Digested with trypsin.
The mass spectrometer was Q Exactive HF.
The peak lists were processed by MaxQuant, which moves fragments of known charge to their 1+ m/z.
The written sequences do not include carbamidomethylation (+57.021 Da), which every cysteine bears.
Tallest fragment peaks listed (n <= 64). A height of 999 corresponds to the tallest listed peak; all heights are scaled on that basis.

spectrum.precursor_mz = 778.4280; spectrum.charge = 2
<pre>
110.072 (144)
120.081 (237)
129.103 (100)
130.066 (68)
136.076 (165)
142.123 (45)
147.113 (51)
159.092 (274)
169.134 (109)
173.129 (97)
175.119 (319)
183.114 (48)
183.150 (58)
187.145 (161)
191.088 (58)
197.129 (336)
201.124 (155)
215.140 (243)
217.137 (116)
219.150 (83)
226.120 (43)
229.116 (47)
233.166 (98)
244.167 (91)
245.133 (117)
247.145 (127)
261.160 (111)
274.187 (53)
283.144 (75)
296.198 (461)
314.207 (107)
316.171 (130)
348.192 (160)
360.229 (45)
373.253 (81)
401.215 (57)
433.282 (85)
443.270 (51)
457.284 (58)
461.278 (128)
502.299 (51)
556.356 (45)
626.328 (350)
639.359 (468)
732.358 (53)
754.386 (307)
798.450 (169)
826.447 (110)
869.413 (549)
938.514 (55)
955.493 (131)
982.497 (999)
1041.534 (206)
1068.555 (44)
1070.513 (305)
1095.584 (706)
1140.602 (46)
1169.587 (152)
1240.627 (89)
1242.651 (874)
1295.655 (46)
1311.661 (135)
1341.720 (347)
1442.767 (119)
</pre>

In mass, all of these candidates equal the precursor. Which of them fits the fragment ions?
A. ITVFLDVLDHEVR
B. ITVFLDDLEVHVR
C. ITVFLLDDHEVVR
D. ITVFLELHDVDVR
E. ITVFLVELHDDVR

Answer: C

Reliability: 0.99
Interpreted peaks:
110.072  immonium H
120.081  immonium F
173.129  internal-TV-CO
175.119  y1
183.114  internal-TV-H2O
187.145  a2
197.129  b2-H2O
201.124  internal-TV
215.140  b2
219.150  internal-VF-CO
233.166  internal-FL-CO
247.145  internal-VF
261.160  internal-FL
274.187  y2
296.198  b3-H2O
314.207  b3
348.192  internal-TVF
360.229  internal-VFL
373.253  y3
433.282  a4
443.270  b4-H2O
461.278  b4
502.299  y4
556.356  b5-H2O
639.359  y5
754.386  y6
869.413  y7
982.497  y8
1095.584  y9
1242.651  y10
1341.720  y11
1442.767  y12